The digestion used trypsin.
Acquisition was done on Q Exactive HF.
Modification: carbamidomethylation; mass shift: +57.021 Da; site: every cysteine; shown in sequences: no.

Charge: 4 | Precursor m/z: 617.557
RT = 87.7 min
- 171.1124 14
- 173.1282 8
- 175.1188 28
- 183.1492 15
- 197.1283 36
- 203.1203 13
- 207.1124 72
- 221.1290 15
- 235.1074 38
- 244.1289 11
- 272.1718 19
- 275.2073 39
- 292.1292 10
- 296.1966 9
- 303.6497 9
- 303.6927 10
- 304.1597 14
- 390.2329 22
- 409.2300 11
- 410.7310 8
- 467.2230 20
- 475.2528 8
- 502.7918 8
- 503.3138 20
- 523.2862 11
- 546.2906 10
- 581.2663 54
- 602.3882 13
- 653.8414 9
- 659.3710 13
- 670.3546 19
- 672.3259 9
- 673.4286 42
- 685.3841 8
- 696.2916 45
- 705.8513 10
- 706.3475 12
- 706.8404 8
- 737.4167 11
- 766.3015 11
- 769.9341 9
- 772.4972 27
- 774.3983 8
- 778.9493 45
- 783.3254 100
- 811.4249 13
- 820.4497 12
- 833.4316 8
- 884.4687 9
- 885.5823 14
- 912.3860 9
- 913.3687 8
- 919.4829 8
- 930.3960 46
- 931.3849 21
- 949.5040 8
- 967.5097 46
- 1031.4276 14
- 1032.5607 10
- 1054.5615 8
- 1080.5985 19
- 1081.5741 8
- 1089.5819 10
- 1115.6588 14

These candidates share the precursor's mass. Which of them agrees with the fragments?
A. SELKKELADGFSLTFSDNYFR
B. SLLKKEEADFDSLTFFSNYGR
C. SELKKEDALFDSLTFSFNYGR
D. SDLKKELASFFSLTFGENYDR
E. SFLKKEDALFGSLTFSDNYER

E, SFLKKEDALFGSLTFSDNYER.

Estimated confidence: 99%
Ions assigned:
175.1188 y1
207.1124 a2
235.1074 b2
292.1292 internal FGS
304.1597 y2
467.2230 y3
581.2663 y4
653.8414 b12-NH3²⁺
696.2916 y5
766.3015 y6-NH3
783.3254 y6
912.3860 y7-H2O
913.3687 y7-NH3
919.4829 b8
930.3960 y7
1031.4276 y8
1032.5607 b9
Likely also present: VPVPTGSVTELVAVLDKK, 3+, precursor 618.03. Ions: b2 197.1283, y2 275.2073, b3 296.1966, y3 390.2329, y4 503.3138, y5 602.3882, b8 737.4167, b10 967.5097, y10 1115.6588